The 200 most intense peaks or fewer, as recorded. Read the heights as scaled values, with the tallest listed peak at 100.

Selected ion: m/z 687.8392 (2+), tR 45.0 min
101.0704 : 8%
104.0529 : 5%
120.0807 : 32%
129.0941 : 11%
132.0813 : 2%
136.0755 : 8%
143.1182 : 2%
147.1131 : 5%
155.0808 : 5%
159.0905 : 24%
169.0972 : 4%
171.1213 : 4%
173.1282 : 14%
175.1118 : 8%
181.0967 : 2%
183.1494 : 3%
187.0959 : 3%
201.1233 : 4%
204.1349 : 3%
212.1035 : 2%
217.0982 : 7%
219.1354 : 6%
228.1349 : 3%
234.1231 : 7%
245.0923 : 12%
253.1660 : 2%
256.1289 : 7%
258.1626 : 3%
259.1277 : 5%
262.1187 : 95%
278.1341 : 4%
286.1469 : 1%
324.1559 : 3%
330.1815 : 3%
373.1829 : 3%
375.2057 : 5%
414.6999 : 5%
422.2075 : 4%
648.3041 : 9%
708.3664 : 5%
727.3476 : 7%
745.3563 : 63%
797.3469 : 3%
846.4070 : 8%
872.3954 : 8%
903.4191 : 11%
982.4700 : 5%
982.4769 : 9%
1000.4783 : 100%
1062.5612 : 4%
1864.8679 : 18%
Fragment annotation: immonium M (104.0529), immonium F (120.0807), y1 (147.1131), PG internal (155.0808), y2 (204.1349), NI internal (228.1349), a2 (234.1231), b2-NH3 (245.0923), PGT internal (256.1289), b2 (262.1187), PPE internal (324.1559), y7^2 (373.1829), b3 (375.2057), y8-H2O^2 (414.6999), y4 (422.2075), y6 (648.3041), y7-H2O (727.3476), y7 (745.3563), y8 (846.4070), y9 (903.4191), y10-H2O (982.4700), y10 (1000.4783)
Candidates: {"FNIPGTPPESMGK": "99%"}
Modified residues: none
Formula: C61H95N15O19S
Theoretical neutral mass: 1373.6649 Da
Precursor mass error: -0.8 ppm
Share of listed intensity explained: 70%
Neutral mass: 1373.664 Da

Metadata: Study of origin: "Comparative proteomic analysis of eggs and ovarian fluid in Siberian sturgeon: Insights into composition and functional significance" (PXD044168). This sample is of Acipenser baerii origin. Cleavage enzyme: trypsin. What were the spectra measured on? Orbitrap Exploris 480.